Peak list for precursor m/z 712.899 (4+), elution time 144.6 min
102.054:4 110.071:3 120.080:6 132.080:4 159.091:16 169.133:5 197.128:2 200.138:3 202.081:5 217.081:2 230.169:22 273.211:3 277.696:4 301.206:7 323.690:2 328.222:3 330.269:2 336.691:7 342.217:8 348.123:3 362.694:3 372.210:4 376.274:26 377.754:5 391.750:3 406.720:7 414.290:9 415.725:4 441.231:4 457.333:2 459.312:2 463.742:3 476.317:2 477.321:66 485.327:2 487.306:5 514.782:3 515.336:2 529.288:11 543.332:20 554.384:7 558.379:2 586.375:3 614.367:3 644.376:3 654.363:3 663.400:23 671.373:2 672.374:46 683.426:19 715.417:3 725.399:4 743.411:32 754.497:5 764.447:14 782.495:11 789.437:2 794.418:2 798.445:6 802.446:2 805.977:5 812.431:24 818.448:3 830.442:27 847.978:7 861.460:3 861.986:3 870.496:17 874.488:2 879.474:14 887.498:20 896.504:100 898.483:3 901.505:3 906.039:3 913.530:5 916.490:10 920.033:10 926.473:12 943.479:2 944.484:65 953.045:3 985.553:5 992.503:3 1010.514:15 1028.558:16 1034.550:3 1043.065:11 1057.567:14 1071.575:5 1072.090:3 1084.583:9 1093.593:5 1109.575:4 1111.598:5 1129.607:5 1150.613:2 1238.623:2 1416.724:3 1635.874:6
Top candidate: [+229.1629]-ALEEASNLPVK[+229.1629]EVMDTWTK[+229.1629] - 99%
Mods: a TMT 6/10/11-plex tag on the N-terminus, a TMT 6/10/11-plex tag on K11 and a TMT 6/10/11-plex tag on K19 | Bond coverage: 18 of 18 | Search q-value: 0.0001 | From protein: Aminopeptidase (ENPEP, A0ABI7YXB6) | Organism: Felis catus | Neutral mass: 2847.567 Da | Residues whose order the peaks leave open: none
Explained peaks: {"102.05": "imm. E", "159.09": "imm. W", "169.13": "internal PV-28", "197.13": "internal PV", "202.08": "internal SN", "217.08": "internal DT", "230.17": "cleaved tag", "273.21": "a1", "301.21": "b1", "323.69": "y3-17^2", "348.12": "internal MDT", "376.27": "y1", "414.29": "b2", "457.33": "internal VK[+229.1629]", "459.31": "y2-18", "477.32": "y2", "487.31": "internal K[+229.1629]E", "515.34": "a3", "543.33": "b3", "554.38": "internal PVK[+229.1629]", "586.38": "internal VK[+229.1629]E", "644.38": "a4", "654.36": "b4-18", "663.40": "y3", "672.37": "b4", "683.43": "internal PVK[+229.1629]E", "715.42": "a5", "725.40": "b5-18", "743.41": "b5", "764.45": "y4", "782.50": "internal PVK[+229.1629]EV", "789.44": "y9-18^2", "798.45": "y9^2", "802.45": "a6", "805.98": "b11^2", "812.43": "y17^3", "830.44": "b6", "847.98": "y10^2", "861.46": "y5-18", "861.99": "b12-17^2", "870.50": "b12^2", "879.47": "y5", "887.50": "y11-18^2", "896.50": "y11^2", "913.53": "internal PVK[+229.1629]EVM", "916.49": "a7", "920.03": "b13^2", "926.47": "b7-18", "944.48": "b7", "953.05": "y12^2", "985.55": "b14^2", "992.50": "y6-18", "1010.51": "y6", "1034.55": "b15-17^2", "1043.07": "b15^2", "1057.57": "b8", "1084.58": "b16-18^2", "1093.59": "b16^2", "1109.58": "y7", "1238.62": "y8"}

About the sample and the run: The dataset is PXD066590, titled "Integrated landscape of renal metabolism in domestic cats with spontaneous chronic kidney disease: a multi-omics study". Source species: Felis catus. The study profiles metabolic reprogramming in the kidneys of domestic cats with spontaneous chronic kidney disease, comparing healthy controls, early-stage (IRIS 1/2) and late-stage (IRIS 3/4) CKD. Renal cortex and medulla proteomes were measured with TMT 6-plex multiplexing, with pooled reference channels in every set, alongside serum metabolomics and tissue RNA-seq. The sample: material: kidney cortex. Digest: trypsin. Spectrometer: Orbitrap Fusion Lumos.